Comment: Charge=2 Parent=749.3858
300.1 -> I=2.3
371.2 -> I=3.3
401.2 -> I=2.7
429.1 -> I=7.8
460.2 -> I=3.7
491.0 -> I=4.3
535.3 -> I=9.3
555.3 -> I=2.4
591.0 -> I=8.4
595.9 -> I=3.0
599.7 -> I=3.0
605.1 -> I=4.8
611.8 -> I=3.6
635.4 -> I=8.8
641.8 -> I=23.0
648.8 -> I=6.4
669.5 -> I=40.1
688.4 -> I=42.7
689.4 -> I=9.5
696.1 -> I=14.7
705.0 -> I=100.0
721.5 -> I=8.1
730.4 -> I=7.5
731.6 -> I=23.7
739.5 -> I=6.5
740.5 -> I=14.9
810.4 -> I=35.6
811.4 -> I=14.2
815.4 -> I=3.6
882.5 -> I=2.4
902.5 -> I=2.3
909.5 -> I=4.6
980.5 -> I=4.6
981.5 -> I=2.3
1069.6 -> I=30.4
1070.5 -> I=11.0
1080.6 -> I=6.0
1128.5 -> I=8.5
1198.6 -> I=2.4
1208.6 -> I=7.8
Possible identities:
- LDAEPR(+6.02)PPPTQEAA, 99%
Elemental formula: C58[13C]6H102N18O23; Explained intensity: 71%; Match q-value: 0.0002; Protein: Phenylalanine--tRNA ligase alpha subunit (FARSA, Q9Y285); Position in protein: 495-508; Species: Homo sapiens; Residues the ladder does not order: L1-D2, P5-R6, P9-T10
Marked peaks:
b_3	300.1
b_4	429.1
y_10²⁺	535.3
y_11-H2O²⁺	591.0
y_11²⁺	599.7
y_12²⁺	635.4
b_12²⁺	669.5
b_6	688.4
b_6 isotope	689.4
b_13²⁺	705.0
precursor-H2O²⁺	740.5
y_8	810.4
y_8 isotope	811.4
b_8	882.5
y_10	1069.6
y_10 isotope	1070.5
b_10	1080.6
y_11	1198.6
b_11	1208.6

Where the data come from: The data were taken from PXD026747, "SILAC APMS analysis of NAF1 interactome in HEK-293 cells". The analysed material came from Homo sapiens. Affinity purification of GFP-tagged H/ACA RNP proteins (NAF1, NHP2, GAR1) from inducible HEK293 cells with SILAC labelling against control cells without the tagged protein. The aim is to map the interactome and the assembly intermediates of box H/ACA RNPs. The sample: strain: Flp-In T-REx 293; material: cells; time: 3 h induction. Protease used: trypsin. The spectra were recorded on LTQ Orbitrap Elite. MS2 resolution: low (0.5 m/z tolerance).